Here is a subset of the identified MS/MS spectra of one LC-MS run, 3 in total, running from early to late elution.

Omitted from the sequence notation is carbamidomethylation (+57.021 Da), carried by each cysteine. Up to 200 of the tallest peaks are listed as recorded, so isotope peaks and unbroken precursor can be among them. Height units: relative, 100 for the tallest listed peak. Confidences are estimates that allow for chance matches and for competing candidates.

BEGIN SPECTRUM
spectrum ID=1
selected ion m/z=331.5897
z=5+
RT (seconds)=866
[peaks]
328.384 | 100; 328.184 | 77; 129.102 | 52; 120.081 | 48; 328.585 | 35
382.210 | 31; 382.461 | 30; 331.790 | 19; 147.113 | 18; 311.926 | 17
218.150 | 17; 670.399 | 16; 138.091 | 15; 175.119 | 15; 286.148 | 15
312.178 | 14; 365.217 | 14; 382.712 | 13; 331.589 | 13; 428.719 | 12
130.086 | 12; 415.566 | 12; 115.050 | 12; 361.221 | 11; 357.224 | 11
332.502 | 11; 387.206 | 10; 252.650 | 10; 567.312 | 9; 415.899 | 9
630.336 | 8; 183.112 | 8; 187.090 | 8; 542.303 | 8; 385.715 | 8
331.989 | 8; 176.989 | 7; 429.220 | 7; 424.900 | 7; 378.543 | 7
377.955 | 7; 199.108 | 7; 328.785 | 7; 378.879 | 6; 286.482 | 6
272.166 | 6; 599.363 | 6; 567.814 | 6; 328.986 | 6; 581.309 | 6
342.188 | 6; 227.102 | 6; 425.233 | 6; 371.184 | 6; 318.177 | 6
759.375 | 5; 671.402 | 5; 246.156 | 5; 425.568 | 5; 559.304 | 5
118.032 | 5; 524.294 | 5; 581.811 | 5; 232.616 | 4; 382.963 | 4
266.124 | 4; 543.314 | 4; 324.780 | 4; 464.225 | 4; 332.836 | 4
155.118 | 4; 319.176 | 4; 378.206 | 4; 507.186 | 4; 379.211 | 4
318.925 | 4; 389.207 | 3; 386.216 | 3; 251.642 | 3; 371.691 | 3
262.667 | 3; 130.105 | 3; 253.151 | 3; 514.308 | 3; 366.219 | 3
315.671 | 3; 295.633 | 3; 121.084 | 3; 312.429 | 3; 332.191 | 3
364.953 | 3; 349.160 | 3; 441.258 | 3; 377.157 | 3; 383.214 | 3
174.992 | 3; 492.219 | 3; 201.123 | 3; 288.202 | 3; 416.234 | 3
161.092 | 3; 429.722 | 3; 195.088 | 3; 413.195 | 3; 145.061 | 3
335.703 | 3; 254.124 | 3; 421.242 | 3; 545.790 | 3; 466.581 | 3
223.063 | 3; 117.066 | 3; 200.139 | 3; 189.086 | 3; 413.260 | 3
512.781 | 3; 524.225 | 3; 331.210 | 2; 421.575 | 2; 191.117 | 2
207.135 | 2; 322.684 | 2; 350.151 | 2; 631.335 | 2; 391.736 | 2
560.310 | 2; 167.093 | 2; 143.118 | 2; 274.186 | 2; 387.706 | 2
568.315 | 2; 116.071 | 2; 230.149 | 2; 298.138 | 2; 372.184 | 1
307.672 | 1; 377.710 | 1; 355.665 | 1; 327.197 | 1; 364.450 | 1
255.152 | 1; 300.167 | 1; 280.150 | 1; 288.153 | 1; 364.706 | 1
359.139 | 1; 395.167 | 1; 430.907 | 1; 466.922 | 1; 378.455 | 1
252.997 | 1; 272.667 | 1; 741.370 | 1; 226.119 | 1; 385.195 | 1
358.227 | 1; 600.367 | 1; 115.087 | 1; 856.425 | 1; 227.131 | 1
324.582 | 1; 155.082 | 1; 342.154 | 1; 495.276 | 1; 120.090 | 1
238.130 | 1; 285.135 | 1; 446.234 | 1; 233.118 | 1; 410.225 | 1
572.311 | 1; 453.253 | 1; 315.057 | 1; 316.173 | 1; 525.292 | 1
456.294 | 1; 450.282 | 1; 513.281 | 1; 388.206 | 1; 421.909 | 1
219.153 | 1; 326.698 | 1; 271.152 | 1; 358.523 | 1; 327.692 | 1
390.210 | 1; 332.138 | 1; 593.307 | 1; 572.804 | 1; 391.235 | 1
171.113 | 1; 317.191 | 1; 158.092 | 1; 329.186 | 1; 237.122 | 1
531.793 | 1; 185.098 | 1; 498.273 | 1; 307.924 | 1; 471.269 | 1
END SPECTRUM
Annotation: 120.08 (imm. F) | 121.08 (imm. F isotope) | 129.10 (y1-H2O) | 130.09 (y1-NH3) | 130.11 (y1-H2O isotope) | 147.11 (y1) | 183.11 (y3 2+) | 200.14 (b2) | 201.12 (y2-NH3) | 218.15 (y2) | 219.15 (y2 isotope) | 227.13 (b4-NH3 2+) | 251.64 (y4 2+) | 266.12 (int(AGH)) | 280.15 (y5 2+) | 286.15 (y8 3+) | 286.48 (y8 3+ isotope) | 298.14 (int(PEA)) | 315.67 (y6 2+) | 316.17 (y6 2+ isotope) | 326.70 (b6-H2O 2+) | 328.18 (parent-NH3 5+) | 328.38 (parent-NH3 5+ isotope) | 328.59 (parent-NH3 5+ 2nd isotope) | 328.79 (parent-NH3 5+ 3rd isotope) | 331.59 (parent 5+) | 331.79 (parent 5+ isotope) | 331.99 (parent 5+ 2nd isotope) | 332.19 (parent 5+ 3rd isotope) | 335.70 (b6 2+) | 342.15 (int(GHF)) | 342.19 (int(ANR)) | 357.22 (int(RVT)) | 358.23 (int(RVT) isotope) | 365.22 (y3) | 366.22 (y3 isotope) | 371.18 (y7-H2O 2+) | 391.24 (b7-NH3 2+) | 395.17 (int(EAGH)) | 413.20 (int(AGHF)) | 428.72 (y8 2+) | 429.22 (y8 2+ isotope) | 429.72 (y8 2+ 2nd isotope) | 441.26 (int(ANRV)) | 453.25 (b4-NH3) | 471.27 (int(NRVT)) | 492.22 (int(PEAGH)) | 630.34 (y6) | 631.34 (y6 isotope) | 670.40 (b6) | 671.40 (b6 isotope) | 741.37 (y7-H2O) | 759.38 (y7) | 856.43 (y8)
Match: KANRVTKPEAGHFAK, probability 99%
Modifications: none
Explained intensity: 50%

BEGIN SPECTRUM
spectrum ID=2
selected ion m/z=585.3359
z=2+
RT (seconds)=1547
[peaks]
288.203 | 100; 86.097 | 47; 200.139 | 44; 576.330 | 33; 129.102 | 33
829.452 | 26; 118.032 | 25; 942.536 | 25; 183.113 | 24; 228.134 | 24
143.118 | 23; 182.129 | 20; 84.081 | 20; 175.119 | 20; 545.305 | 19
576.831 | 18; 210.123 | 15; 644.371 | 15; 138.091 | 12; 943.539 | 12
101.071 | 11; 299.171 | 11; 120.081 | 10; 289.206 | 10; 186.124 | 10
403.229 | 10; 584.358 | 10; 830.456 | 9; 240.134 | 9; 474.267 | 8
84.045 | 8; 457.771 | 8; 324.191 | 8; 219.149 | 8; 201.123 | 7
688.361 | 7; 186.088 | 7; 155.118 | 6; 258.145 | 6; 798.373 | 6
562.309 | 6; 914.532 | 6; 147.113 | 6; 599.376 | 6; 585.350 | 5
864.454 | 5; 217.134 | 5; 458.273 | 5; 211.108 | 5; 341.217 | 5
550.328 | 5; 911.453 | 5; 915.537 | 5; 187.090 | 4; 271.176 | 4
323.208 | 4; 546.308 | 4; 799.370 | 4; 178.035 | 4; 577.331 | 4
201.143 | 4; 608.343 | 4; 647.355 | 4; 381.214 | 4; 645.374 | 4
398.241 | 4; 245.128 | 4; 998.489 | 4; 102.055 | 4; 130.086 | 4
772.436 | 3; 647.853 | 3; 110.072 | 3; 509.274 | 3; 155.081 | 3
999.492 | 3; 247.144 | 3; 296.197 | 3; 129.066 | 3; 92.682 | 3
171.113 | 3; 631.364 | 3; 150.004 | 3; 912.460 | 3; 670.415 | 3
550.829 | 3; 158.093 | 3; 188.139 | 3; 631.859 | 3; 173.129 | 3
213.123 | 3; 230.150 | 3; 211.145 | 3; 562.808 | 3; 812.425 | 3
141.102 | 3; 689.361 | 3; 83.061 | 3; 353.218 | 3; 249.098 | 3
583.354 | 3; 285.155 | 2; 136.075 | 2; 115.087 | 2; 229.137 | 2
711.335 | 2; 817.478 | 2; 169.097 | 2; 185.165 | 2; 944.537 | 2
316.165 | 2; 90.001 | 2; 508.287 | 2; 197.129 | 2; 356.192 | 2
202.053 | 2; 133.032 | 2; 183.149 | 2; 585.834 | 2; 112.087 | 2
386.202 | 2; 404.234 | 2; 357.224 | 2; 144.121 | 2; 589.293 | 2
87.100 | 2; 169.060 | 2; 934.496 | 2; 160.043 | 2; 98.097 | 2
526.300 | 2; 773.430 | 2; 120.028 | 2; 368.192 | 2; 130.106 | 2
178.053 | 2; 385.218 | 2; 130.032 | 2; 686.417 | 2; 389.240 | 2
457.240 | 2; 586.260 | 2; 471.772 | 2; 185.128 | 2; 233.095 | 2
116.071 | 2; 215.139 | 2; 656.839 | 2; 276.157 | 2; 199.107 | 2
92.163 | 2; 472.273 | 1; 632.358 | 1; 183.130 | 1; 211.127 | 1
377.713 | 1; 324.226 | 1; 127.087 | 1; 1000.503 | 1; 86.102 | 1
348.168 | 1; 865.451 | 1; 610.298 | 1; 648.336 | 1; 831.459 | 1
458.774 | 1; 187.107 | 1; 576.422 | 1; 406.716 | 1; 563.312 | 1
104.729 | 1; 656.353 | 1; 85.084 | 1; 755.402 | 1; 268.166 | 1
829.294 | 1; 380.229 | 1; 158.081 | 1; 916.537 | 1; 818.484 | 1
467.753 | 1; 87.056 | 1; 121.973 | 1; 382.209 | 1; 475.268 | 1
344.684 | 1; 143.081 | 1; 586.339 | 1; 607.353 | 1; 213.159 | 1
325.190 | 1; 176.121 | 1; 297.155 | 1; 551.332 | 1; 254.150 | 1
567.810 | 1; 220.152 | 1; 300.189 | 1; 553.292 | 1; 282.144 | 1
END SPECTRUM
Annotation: 84.05 (imm. Q-NH3) | 86.10 (imm. L/I) | 87.10 (imm. L/I isotope) | 101.07 (a1) | 112.09 (imm. R-NH3) | 115.09 (int(AA-CO)) | 143.08 (int(AA)) | 143.12 (int(IG-CO)) | 144.12 (int(IG-CO) isotope) | 158.09 (y1-NH3) | 171.11 (int(IG)) | 175.12 (y1) | 176.12 (y1 isotope) | 185.17 (int(VI-CO)) | 186.09 (int(GQ)) | 200.14 (a2) | 201.14 (a2 isotope) | 210.12 (b2-H2O) | 211.11 (b2-NH3) | 211.13 (b2-H2O isotope) | 213.16 (int(VI)) | 228.13 (b2) | 229.14 (b2 isotope) | 271.18 (y2-NH3) | 285.16 (int(GQV)) | 288.20 (y2) | 289.21 (y2 isotope) | 299.17 (int(IGQ)) | 323.21 (b3-H2O) | 324.19 (b3-NH3) | 341.22 (b3) | 356.19 (int(GQVA)) | 377.71 (y7-H2O 2+) | 380.23 (b4-H2O) | 381.21 (b4-NH3) | 385.22 (y3-H2O) | 386.20 (y3-NH3) | 398.24 (b4) | 403.23 (y3) | 404.23 (y3 isotope) | 406.72 (y8-NH3 2+) | 457.24 (y4-NH3) | 471.77 (y9 2+) | 472.27 (y9 2+ isotope) | 474.27 (y4) | 475.27 (y4 isotope) | 508.29 (b5-H2O) | 509.27 (b5-NH3) | 526.30 (b5) | 545.31 (y5) | 546.31 (y5 isotope) | 576.33 (parent-H2O 2+) | 576.83 (parent-H2O 2+ isotope) | 577.33 (parent-H2O 2+ 2nd isotope) | 607.35 (b6-H2O) | 608.34 (b6-NH3) | 644.37 (y6) | 645.37 (y6 isotope) | 755.40 (y7-NH3) | 772.44 (y7) | 812.43 (y8-NH3) | 829.45 (y8) | 830.46 (y8 isotope) | 831.46 (y8 2nd isotope) | 864.45 (b9-H2O) | 865.45 (b9-H2O isotope) | 942.54 (y9) | 943.54 (y9 isotope) | 944.54 (y9 2nd isotope)
Match: QVIGQVAADLR, probability 99%
Modifications: none
Explained intensity: 56%

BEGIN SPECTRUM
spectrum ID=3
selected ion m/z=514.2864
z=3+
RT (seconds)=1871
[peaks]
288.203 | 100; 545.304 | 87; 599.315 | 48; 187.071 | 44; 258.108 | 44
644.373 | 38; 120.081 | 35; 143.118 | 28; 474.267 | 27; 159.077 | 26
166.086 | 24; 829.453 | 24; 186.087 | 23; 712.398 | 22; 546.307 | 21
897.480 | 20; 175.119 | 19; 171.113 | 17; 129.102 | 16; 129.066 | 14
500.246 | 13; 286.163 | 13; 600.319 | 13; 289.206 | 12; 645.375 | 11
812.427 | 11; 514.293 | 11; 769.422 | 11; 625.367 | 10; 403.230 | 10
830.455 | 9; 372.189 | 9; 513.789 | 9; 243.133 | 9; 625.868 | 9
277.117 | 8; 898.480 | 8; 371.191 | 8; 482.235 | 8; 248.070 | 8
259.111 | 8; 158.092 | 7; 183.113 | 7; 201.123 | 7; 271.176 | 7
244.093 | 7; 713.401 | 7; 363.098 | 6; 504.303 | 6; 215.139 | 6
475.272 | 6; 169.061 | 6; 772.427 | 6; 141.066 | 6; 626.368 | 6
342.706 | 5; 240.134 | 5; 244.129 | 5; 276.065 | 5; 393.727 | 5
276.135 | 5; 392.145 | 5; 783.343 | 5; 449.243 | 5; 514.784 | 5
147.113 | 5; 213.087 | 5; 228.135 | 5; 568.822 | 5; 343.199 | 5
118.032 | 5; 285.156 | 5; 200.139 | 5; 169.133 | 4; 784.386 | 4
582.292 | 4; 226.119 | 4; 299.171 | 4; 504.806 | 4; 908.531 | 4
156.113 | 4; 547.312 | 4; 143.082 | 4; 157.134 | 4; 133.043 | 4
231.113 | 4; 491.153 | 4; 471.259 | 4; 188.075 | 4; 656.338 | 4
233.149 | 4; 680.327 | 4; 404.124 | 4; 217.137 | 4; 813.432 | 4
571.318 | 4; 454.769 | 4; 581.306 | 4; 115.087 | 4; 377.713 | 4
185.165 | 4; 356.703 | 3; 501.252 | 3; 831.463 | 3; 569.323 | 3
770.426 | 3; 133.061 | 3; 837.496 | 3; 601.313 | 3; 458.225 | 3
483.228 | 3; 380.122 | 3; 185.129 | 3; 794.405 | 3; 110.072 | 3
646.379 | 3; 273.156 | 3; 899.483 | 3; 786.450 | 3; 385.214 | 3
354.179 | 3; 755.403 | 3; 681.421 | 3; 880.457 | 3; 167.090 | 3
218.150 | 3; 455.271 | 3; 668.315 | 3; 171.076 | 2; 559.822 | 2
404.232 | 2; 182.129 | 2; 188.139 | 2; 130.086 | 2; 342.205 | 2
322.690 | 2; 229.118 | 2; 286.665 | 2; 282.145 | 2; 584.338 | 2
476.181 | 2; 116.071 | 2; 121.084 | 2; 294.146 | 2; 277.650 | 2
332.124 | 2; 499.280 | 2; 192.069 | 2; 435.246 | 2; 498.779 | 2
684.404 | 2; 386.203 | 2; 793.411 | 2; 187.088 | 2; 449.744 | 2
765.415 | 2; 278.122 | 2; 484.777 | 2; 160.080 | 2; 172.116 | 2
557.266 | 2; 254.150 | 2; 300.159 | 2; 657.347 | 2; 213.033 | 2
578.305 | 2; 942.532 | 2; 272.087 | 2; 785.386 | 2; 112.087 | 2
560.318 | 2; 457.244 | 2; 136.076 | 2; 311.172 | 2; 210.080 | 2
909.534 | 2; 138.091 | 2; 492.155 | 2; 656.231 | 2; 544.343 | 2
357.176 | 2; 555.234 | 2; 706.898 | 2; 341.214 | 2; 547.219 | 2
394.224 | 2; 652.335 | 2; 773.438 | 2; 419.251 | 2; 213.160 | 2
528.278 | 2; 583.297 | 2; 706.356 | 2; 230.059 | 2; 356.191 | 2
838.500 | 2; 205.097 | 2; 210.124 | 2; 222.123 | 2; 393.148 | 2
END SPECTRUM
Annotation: 112.09 (imm. R-NH3) | 115.09 (int(AA-CO)) | 129.07 (b2) | 143.08 (int(AA)) | 143.12 (int(IG-CO)) | 158.09 (y1-NH3) | 159.08 (int(AD-CO)) | 160.08 (int(AD-CO) isotope) | 171.11 (int(IG)) | 172.12 (int(IG) isotope) | 175.12 (y1) | 185.17 (int(VI-CO)) | 186.09 (int(GQ)) | 187.07 (int(AD)) | 188.08 (int(AD) isotope) | 200.14 (int(QV-CO)) | 201.12 (int(DL-CO)) | 213.16 (int(VI)) | 228.14 (int(QV)) | 229.12 (int(DL)) | 244.09 (b3) | 244.13 (int(DK)) | 258.11 (int(AAD)) | 259.11 (int(AAD) isotope) | 271.18 (y2-NH3) | 273.16 (y5 2+) | 285.16 (int(GQV)) | 288.20 (y2) | 289.21 (y2 isotope) | 299.17 (int(IGQ)) | 300.16 (b6 2+) | 322.69 (y6 2+) | 354.18 (b4-H2O) | 356.19 (int(GQVA)) | 356.70 (b7 2+) | 357.18 (int(VAAD)) | 371.19 (int(AADL)) | 372.19 (b4) | 377.71 (y7-H2O 2+) | 385.21 (b8 2+) | 386.20 (y3-NH3) | 403.23 (y3) | 404.23 (y3 isotope) | 449.24 (b9 2+) | 449.74 (b9 2+ isotope) | 457.24 (y4-NH3) | 471.26 (int(DKQV)) | 474.27 (y4) | 475.27 (y4 isotope) | 482.24 (b5-H2O) | 498.78 (b10 2+) | 499.28 (b10 2+ isotope) | 500.25 (b5) | 501.25 (b5 isotope) | 528.28 (y5-NH3) | 545.30 (y5) | 546.31 (y5 isotope) | 547.31 (y5 2nd isotope) | 571.32 (a6) | 581.31 (b6-H2O) | 582.29 (b6-NH3) | 583.30 (b6-NH3 isotope) | 599.32 (b6) | 600.32 (b6 isotope) | 644.37 (y6) | 645.38 (y6 isotope) | 646.38 (y6 2nd isotope) | 684.40 (a7) | 706.90 (y13 2+) | 712.40 (b7) | 713.40 (b7 isotope) | 755.40 (y7-NH3) | 769.42 (b8) | 770.43 (b8 isotope) | 772.43 (y7) | 812.43 (y8-NH3) | 813.43 (y8-NH3 isotope) | 829.45 (y8) | 830.46 (y8 isotope) | 831.46 (y8 2nd isotope) | 880.46 (b9-NH3) | 897.48 (b9) | 898.48 (b9 isotope) | 899.48 (b9 2nd isotope) | 942.53 (y9)
Match: GADKQVIGQVAADLR, probability 99%
Modifications: none
Explained intensity: 66%

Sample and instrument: Conditions of this sample: method: data-dependent acquisition. The digestion used trypsin. These are HCD spectra.